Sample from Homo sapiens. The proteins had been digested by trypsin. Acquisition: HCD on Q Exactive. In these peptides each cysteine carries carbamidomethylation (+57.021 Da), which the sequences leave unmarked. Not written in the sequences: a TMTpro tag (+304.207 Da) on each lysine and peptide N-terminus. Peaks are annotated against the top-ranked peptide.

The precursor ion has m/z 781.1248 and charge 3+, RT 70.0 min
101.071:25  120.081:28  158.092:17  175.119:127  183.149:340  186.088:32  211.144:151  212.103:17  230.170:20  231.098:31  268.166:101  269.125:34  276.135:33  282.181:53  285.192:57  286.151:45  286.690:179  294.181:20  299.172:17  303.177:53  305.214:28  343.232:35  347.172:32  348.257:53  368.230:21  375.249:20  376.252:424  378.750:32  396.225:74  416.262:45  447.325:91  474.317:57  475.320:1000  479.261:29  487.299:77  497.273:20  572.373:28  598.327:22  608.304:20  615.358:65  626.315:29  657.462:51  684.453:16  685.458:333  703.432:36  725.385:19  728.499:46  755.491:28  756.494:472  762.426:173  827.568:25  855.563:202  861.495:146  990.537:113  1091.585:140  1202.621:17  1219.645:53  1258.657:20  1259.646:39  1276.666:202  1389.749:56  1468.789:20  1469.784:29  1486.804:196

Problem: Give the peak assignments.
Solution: y(1) +R at 175.119, y(2) +Q at 303.177, y(3) +L at 416.262, y(4) +A at 487.299, y(5) +Q at 615.358, y(6) +F at 762.426, y(7) +V at 861.495, y(8) +E at 990.537, y(9) +T at 1091.585, y(10) +Q at 1219.645, y(11) +G at 1276.666, y(12) +L at 1389.749, y(13) +P at 1486.804, b(1) +A at 376.252, b(2) +V at 475.320, b(3) +P at 572.373, b(4) +L at 685.458, b(5) +A at 756.494, b(6) +V at 855.563, y(1)-NH3 at 158.092, y(2)-NH3 at 286.151, y(5)-NH3 at 598.327, y(10)-NH3 at 1202.621, y(11)-H2O at 1258.657, y(11)-NH3 at 1259.646, y(13)-H2O at 1468.789, y(13)-NH3 at 1469.784, a(1) at 348.257, a(2) at 447.325, a(4) at 657.462, a(5) at 728.499, a(6) at 827.568, int(PL-CO) at 183.149, int(GQ) at 186.088, int(PL) at 211.144, int(TE) at 231.098, int(AVP) at 268.166, int(FQ) at 276.135, int(PLA) at 282.181, int(LGQ) at 299.172, int(FQA) at 347.172, int(PLGQ) at 396.225, int(PLGQT) at 497.273, int(PLGQTE) at 626.315, imm Q at 101.071, imm F at 120.081, intact tag at 305.214

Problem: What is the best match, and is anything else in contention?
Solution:
1. AVPLAVPLGQTEVFQALQR, 0.99

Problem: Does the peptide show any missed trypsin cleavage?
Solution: No missed sites.

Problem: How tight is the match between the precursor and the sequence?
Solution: A theoretical m/z of 781.1236 puts the error at +1.5 ppm.

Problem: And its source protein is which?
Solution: THO complex subunit 6 (THOC6, Q86W42), residues 4 to 22.

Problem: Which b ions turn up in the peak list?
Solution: b1, b2, b3, b4, b5 and b6.